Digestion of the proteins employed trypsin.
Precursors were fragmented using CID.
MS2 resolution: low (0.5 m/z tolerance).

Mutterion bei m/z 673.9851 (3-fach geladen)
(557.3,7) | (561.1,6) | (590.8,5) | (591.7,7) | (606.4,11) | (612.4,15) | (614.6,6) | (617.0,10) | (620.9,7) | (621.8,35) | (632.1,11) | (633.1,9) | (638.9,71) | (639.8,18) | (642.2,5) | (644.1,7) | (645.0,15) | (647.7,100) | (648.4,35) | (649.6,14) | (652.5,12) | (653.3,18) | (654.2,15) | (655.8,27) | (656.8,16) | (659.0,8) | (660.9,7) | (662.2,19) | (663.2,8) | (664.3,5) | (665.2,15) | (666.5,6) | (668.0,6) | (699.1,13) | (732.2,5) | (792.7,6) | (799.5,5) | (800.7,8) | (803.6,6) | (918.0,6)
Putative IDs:
* [+57.0215]-LQRELEDATETADAMNR (prob. 30%)
Precursor neutral mass: 2018.933 Da
Annotated peaks:
ion	m/z
b9++	557.3
y5	606.4
b10++	621.8
y12++	662.2